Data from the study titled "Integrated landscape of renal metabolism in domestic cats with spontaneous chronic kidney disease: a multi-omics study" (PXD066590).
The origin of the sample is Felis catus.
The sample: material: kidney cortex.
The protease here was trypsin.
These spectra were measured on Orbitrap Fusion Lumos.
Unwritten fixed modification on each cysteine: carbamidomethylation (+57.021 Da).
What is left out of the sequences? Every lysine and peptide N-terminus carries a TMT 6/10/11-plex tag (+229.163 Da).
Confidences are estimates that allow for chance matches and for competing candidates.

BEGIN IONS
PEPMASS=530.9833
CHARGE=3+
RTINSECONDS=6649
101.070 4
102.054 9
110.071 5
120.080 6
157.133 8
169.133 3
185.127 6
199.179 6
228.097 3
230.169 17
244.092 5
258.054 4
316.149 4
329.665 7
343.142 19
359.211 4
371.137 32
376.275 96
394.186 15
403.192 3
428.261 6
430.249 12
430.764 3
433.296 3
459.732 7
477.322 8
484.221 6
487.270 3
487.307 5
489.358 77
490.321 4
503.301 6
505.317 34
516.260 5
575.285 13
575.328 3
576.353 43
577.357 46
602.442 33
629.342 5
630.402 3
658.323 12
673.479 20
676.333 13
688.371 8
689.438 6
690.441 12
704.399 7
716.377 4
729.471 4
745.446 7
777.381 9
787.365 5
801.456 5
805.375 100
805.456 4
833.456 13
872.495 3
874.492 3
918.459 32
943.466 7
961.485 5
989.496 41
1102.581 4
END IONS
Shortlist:
  ESETELALLK [very high, 99%]
PTMs: only the fixed ones; Molecular formula: C65[13C]8H125N13[15N]2O23; Error: -0.1 ppm; Backbone bonds with an ion: 8 of 9; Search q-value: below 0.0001; Order not shown by the fragments: S2-E3
Fragment assignments:
mz,ion
102.054,immonium E
157.133,internal-LA-CO
185.127,internal-LA
230.169,cleaved tag
359.211,b1
376.275,y1
489.358,y2
575.285,b3
602.442,y3
658.323,b4-H2O
673.479,y4
676.333,b4
777.381,a5
787.365,b5-H2O
805.375,b5
918.459,b6
989.496,b7
1102.581,b8